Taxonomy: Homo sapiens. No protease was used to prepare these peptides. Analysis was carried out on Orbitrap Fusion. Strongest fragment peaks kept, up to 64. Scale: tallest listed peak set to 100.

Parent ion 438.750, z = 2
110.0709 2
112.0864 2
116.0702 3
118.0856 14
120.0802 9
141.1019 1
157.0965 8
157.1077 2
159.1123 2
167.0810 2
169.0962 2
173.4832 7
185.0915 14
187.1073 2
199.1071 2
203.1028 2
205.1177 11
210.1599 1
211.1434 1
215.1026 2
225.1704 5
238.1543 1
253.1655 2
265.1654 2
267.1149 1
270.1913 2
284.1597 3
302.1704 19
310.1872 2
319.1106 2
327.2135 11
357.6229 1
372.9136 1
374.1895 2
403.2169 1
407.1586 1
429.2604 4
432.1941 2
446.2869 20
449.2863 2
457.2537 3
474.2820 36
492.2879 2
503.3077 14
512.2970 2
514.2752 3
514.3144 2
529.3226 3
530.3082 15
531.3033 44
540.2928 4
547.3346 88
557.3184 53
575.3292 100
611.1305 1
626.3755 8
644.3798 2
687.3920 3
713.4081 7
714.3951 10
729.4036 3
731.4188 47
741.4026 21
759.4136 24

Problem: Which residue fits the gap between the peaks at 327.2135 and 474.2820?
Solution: Between the peaks lies a gap of 147.0685, matching phenylalanine (F), for which the residue mass is 147.0684.

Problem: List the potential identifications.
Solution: RLGFTPSV
How sure: 99%

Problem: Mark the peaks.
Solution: 118.0856 is y1; 205.1177 is y2; 302.1704 is y3; 403.2169 is y4; 270.1913 is b2; 327.2135 is b3; 474.2820 is b4; 575.3292 is b5; 759.4136 is b7; 187.1073 is y2-H2O; 284.1597 is y3-H2O; 253.1655 is b2-NH3; 310.1872 is b3-NH3; 457.2537 is b4-NH3; 557.3184 is b5-H2O; 741.4026 is b7-H2O; 446.2869 is a4; 547.3346 is a5; 731.4188 is a7; 157.0965 is internal-PS-CO; 167.0810 is internal-PS-H2O; 185.0915 is internal-PS; 199.1071 is internal-TP; 112.0864 is imm(R-NH3); 120.0802 is imm(F)